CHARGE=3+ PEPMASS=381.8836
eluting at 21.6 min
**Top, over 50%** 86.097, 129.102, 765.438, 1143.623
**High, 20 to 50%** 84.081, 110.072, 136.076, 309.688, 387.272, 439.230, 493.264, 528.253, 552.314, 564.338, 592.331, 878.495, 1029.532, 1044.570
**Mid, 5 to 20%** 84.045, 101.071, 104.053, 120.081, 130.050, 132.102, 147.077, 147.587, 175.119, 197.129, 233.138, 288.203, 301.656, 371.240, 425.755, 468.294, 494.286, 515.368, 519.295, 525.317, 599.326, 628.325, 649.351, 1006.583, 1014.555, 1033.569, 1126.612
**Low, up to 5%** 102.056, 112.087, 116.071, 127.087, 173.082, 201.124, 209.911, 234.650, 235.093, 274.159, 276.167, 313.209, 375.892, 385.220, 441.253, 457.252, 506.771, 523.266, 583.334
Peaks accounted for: 86.097 [immonium L/I], 493.264 [b4], 439.230 [y3], 592.331 [b5], 564.338 [a5], 110.072 [immonium H], 552.314 [y4], 136.076 [immonium Y], 175.119 [y1], 1006.583 [y8], 84.045 [immonium Q-NH3], 101.071 [immonium Q], 147.587 [b2++], 276.167 [y2], 112.087 [immonium R-NH3]
Candidate: HRAQVIYTR, 99%
Error: -1.7 ppm | Explained intensity: 34% | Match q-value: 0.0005

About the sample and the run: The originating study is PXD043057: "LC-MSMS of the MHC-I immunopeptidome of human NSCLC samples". Organism: Homo sapiens. Sample conditions: material: lung tumor tissue; clinical group: non-small cell lung carcinoma; extract: MHC class I immunoprecipitation (W6/32), eluted peptides. The experiment did not involve protease digestion of the sample. Instrument of acquisition: orbitrap.